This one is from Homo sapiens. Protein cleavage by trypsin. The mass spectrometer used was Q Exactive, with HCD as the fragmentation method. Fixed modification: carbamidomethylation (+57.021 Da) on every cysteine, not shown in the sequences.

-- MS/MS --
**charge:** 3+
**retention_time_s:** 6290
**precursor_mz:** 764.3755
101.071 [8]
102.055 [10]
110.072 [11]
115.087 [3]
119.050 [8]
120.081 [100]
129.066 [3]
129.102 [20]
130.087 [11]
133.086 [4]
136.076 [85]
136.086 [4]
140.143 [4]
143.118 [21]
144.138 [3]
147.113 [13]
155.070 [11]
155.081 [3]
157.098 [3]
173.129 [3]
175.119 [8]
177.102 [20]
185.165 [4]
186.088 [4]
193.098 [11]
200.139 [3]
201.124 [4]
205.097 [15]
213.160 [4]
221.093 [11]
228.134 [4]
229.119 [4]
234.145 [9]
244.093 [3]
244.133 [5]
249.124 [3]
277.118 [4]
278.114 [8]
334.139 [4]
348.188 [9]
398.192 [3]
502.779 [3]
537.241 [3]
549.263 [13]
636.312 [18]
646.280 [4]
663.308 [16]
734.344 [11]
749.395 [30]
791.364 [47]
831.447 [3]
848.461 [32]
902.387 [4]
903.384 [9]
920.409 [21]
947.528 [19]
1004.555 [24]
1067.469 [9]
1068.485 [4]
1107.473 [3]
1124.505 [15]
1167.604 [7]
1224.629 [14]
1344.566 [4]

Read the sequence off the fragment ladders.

At charge 3+, a precursor m/z of 764.3755 gives a neutral mass of 2290.105 Da.

Starting from water plus a proton (19.018), the y series reads from the C-terminus:
y1 147.113: +128.095 = K
y2 234.145: +87.032 = S
y3 348.188: +114.043 = N
y5 549.263: +201.075 = a gap that may be N + S (this step gives no order)
y6 663.308: +114.045 = N
y7 734.344: +71.036 = A
y8 791.364: +57.020 = G
y9 920.409: +129.045 = E
y10 1067.469: +147.060 = F
y11 1124.505: +57.036 = G
MH+ exceeds the last y ion by 1166.61, corresponding to an unresolved gap

Beginning at a proton (1.007), read the b ions from the N-terminus:
b2 228.134: +227.127 = a gap that may be A + R, or L/I + N, or Q + V (this step gives no order)
b 537.241: +309.107 = an unresolved gap
b 636.312: +99.071 = V
b 749.395: +113.083 = L/I
b 848.461: +99.066 = V
b 947.528: +99.067 = V
b 1004.555: +57.027 = G
b 1167.604: +163.049 = Y
b 1224.629: +57.025 = G

From these steps alone: {227.127}{309.107}VLVVGYGFEGAN{201.075}NSK. L = Leu or Ile.

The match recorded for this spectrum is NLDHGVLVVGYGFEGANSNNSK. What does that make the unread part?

- NL: calculated 227.127, observed 227.127
- DHG: calculated 309.107, observed 309.107
- SN: calculated 201.075, observed 201.075
Total: 2290.098 Da calculated, 2290.105 Da from the precursor.

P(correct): 99%
Labelled peaks:
int GA-CO: 101.071
E immonium: 102.055
H immonium: 110.072
F immonium: 120.081
int GA: 129.066
y1-H2O+: 129.102
y1-NH3+: 130.087
Y immonium: 136.076
y1+: 147.113
int GV: 157.098
int GF-CO: 177.102
int VL-CO: 185.165
int AN: 186.088
int GY-CO: 193.098
a2+: 200.139
int LD-CO: 201.124
int GF: 205.097
int VL: 213.160
int GY: 221.093
b2+: 228.134
int LD: 229.119
y2+: 234.145
int FE-CO: 249.124
int FE: 277.118
int GYG: 278.114
int GFE: 334.139
y3+: 348.188
b10++: 502.779
b5+: 537.241
y5+: 549.263
b6+: 636.312
y6-NH3+: 646.280
y6+: 663.308
y7+: 734.344
b7+: 749.395
y8+: 791.364
b8-NH3+: 831.447
b8+: 848.461
y9-H2O+: 902.387
y9-NH3+: 903.384
y9+: 920.409
b9+: 947.528
b10+: 1004.555
y10+: 1067.469
y11-NH3+: 1107.473
y11+: 1124.505
b11+: 1167.604
b12+: 1224.629
y13+: 1344.566